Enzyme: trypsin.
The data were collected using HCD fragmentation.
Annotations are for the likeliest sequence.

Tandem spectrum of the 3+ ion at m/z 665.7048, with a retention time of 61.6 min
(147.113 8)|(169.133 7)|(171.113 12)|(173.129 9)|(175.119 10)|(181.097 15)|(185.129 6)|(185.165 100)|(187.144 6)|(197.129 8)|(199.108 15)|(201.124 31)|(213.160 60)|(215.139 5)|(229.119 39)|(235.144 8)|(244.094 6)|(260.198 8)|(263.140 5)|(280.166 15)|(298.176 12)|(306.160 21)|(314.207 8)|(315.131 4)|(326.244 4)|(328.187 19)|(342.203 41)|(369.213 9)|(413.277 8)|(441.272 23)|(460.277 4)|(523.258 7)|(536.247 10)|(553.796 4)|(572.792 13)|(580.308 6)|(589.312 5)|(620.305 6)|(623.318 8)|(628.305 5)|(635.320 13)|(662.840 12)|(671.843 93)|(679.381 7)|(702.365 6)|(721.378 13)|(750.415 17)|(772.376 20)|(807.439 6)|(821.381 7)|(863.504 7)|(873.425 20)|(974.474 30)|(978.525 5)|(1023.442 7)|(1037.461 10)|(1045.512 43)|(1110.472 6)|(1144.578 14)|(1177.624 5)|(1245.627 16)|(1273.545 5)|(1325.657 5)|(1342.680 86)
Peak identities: 175.119 is y(1)+; 306.160 is y(2)+; 536.247 is y(4)+; 635.320 is y(5)+; 772.376 is y(6)+; 873.425 is y(7)+; 974.474 is y(8)+; 1045.512 is y(9)+; 523.258 is y(9)++; 1144.578 is y(10)+; 572.792 is y(10)++; 1245.627 is y(11)+; 623.318 is y(11)++; 1342.680 is y(12)+; 671.843 is y(12)++; 721.378 is y(13)++; 213.160 is b(2)+; 326.244 is b(3)+; 441.272 is b(4)+; 1325.657 is y(12)-NH3+; 662.840 is y(12)-H2O++; 185.165 is a(2)+; 413.277 is a(4)+; 169.133 is int. VP-CO; 171.113 is int. VA; 173.129 is int. TV-CO; 181.097 is int. PT-H2O; 197.129 is int. VP; 199.108 is int. PT; 201.124 is int. TV; 229.119 is int. LD; 280.166 is int. VPT-H2O; 298.176 is int. VPT; 328.187 is int. VLD; 342.203 is int. LDI; 369.213 is int. PTVA
Candidates:
#1 LVLDIVPTVATTHVTEMR (high, 99%)
Mods: none | Elemental formula: C88H151N23O27S | Calculated monoisotopic mass: 1994.0870 Da | Mass error: +2.8 ppm | Precursor neutral mass: 1994.093 Da
Likely co-fragmented peptide: LTLHDVAIDQALVYSSDSNC(cam)AELK, charge 4, m/z 666.33; its peaks: 147.113 is y(1)+; 215.139 is b(2)+; 260.198 is y(2)+; 460.277 is y(4)+; 580.308 is b(5)+; 620.305 is y(5)+; 679.381 is b(6)+; 750.415 is b(7)+; 821.381 is y(7)+; 863.504 is b(8)+; 978.525 is b(9)+; 1023.442 is y(9)+; 1110.472 is y(10)+; 1177.624 is b(11)+; 1273.545 is y(11)+